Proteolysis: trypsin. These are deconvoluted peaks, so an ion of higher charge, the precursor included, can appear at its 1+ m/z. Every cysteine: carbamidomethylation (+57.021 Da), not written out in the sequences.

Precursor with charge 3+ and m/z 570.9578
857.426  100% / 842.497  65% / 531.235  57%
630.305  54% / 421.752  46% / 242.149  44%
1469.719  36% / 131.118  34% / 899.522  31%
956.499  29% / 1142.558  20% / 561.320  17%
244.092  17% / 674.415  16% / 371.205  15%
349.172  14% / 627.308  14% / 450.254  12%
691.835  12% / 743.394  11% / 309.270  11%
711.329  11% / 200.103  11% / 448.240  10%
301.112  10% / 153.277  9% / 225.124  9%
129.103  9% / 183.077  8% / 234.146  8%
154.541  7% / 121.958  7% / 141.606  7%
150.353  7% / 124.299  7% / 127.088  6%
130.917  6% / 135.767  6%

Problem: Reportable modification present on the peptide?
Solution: No.

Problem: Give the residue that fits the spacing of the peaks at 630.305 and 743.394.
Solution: The gap comes to 113.089. The residue that fits is leucine or isoleucine (L/I), residue mass 113.084.

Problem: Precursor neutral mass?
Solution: That works out to 1709.852 Da: (m/z − 1.00728) × 3.

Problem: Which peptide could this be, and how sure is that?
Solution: LQAQQDAVNLVCHSK
Estimated probability: 99%

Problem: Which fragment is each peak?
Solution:
- 129.103: y1-H2O
- 200.103: int QA
- 225.124: b2-NH3
- 234.146: y2
- 242.149: b2
- 244.092: int QD
- 371.205: y3
- 531.235: y4
- 627.308: y11-NH3++
- 630.305: y5
- 743.394: y6
- 857.426: y7
- 956.499: y8
- 1142.558: y10
- 1469.719: y13

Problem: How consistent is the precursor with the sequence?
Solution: By calculation the m/z is 570.9579, which means an error of -0.2 ppm.